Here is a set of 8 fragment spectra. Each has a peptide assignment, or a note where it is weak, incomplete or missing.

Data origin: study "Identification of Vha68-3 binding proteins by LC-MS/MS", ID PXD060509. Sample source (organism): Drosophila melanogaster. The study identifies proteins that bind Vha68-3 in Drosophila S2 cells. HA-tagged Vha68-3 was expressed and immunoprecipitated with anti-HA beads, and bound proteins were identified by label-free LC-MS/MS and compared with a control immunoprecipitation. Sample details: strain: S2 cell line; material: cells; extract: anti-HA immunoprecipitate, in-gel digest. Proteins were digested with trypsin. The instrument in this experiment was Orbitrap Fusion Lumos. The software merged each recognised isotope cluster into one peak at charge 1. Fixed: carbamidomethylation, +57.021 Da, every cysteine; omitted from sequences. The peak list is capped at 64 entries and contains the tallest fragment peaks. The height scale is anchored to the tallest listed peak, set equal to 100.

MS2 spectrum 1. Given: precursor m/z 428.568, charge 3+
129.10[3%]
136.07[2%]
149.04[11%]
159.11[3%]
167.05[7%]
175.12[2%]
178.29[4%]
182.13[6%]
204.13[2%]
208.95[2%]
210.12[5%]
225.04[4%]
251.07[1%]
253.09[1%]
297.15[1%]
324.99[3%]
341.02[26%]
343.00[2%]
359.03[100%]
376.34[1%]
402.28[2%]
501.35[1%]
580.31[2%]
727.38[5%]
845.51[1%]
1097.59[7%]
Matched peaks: a2 at 159.11, y1 at 175.12, y3 at 402.28, y4 at 501.35, y7 at 845.51, y9 at 1097.59
Possible identities:
1. SVHDALCVVKR (probable)
Mods: only the fixed ones
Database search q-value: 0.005

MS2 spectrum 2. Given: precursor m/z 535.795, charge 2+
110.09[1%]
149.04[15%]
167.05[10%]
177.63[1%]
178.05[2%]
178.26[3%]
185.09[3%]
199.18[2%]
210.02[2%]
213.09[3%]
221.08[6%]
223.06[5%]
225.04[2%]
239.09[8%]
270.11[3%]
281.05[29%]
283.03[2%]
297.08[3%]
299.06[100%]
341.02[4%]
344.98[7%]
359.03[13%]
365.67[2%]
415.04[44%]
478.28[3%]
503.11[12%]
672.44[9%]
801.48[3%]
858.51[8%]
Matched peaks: a2 at 185.09, b2 at 213.09, b3 at 270.11, y9^2+ at 478.28, y6 at 672.44, y7 at 801.48, y8 at 858.51
Possible identities:
1. DPGEGLLTLR (probable)
Mods: none
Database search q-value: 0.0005

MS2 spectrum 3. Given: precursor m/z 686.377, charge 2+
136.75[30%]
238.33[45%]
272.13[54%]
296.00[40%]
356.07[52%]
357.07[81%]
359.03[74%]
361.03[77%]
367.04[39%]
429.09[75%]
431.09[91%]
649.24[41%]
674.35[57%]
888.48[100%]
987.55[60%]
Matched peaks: b3 at 272.13, y6 at 674.35, y8 at 888.48, y9 at 987.55
Possible identities:
1. VGDLVTIINDANK (probable)
Mods: none
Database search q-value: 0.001

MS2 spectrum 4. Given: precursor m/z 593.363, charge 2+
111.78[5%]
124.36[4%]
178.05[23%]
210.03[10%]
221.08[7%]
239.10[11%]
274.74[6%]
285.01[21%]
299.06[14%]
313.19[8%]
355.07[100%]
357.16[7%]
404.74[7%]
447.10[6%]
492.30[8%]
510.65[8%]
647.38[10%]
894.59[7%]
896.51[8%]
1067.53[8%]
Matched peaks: b3 at 313.19, y9-18^2+ at 492.30, y6 at 647.38
Possible identities:
1. LAQIIATSIQK (uncertain)

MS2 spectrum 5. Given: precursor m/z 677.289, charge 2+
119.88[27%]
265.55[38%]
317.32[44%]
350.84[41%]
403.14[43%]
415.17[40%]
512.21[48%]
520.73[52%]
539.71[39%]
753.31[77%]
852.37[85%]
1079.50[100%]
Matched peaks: b4 at 403.14, y7 at 753.31, y8 at 852.37, y11 at 1079.50
Possible identities:
1. NCGAVVCAGCSAK (probable)
Mods: only the fixed ones
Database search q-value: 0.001

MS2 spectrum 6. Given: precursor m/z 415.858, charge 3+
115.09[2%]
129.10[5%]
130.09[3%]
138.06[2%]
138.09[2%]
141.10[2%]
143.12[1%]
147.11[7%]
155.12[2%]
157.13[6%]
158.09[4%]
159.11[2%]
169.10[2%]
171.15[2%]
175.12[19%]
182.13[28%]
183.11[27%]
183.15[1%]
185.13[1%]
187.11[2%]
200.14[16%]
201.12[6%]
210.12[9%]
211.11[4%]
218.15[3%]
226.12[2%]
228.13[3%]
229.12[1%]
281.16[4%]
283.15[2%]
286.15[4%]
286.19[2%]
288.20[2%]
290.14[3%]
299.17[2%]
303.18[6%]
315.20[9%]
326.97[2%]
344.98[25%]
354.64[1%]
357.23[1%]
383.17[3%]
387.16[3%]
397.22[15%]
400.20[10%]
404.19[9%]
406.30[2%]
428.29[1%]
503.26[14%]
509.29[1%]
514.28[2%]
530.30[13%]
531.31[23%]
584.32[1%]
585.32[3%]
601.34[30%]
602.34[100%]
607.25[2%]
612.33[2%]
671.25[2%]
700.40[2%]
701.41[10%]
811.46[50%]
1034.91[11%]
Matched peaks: y1-18 at 129.10, y1-17 at 130.09, y1 at 147.11, y2-18 at 200.14, y2-17 at 201.12, y2 at 218.15, y3 at 315.20, y4 at 428.29, b6-64 at 607.25, b6 at 671.25
Possible identities:
1. AM(ox)HEGEM(ox)LPAK (probable)
Mods: oxidation on M2 and oxidation on M7
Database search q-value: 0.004

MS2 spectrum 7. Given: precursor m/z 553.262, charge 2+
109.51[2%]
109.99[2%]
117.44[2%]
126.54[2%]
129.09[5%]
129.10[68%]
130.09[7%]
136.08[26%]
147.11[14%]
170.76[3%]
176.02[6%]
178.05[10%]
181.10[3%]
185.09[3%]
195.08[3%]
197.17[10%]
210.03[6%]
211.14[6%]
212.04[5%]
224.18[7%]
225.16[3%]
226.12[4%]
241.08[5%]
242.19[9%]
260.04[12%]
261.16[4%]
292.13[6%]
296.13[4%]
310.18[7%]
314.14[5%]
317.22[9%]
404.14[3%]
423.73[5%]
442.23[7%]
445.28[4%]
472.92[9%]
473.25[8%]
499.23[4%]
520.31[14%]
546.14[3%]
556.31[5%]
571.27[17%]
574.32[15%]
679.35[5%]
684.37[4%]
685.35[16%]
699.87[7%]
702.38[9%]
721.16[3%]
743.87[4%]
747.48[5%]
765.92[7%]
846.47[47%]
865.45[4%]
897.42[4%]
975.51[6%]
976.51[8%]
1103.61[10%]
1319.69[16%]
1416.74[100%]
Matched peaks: y1-18 at 129.10, y1-17 at 130.09, immonium Y at 136.08, y1 at 147.11, b2 at 241.08, y2-18 at 242.19, y3 at 317.22, b3 at 404.14, y4 at 445.28, y5-18 at 556.31, y5 at 574.32, y6-18 at 684.37, y6-17 at 685.35, y6 at 702.38, y7 at 865.45
Possible identities:
1. (pyro)-QEYQEQGLK (secure)
Mods: cyclisation to pyroglutamate on the N-terminus
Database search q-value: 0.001

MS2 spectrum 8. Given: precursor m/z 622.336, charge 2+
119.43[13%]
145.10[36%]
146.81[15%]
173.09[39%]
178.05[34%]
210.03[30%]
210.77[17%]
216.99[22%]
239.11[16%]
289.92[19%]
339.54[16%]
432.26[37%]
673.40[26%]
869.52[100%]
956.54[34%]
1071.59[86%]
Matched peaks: a2 at 145.10, b2 at 173.09, y4 at 432.26, y6 at 673.40, y8 at 869.52, y9 at 956.54, y10 at 1071.59
Possible identities:
1. TADSPVQISAVR (probable)
Mods: none
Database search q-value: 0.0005